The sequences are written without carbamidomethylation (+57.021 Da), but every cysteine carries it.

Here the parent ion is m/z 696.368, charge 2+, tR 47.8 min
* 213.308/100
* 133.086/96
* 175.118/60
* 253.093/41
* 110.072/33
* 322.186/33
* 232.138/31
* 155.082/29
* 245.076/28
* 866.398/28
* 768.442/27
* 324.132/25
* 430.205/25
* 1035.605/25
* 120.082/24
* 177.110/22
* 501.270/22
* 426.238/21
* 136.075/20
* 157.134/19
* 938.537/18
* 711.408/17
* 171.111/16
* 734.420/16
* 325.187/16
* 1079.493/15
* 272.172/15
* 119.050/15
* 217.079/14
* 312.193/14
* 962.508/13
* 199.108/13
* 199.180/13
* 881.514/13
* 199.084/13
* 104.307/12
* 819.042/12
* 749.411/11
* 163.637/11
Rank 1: RGTDIDAVLEFR (90%)
Theoretical neutral mass: 1390.7205 Da
Cleavages seen: 4 of 11
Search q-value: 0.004
From protein: Adenylate kinase (adk, P9WKF5)
Position in protein: 103-114
Protein's organism: Mycobacterium tuberculosis
Measured neutral mass: 1390.721 Da
Order taken from the database: R1-D4, I5-D6, A7-E10
Fragment assignments: 120.082: F immonium, 175.118: y1, 322.186: y2, 430.205: b4, 734.420: y6

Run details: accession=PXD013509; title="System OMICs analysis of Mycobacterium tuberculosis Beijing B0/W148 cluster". Taxon: Mycobacterium tuberculosis. The sample: material: cells; medium: Middlebrook 7H9 with OADC; extract: whole-cell lysate, in-gel trypsin digest. The proteins were cleaved with trypsin. Instrument | Q Exactive.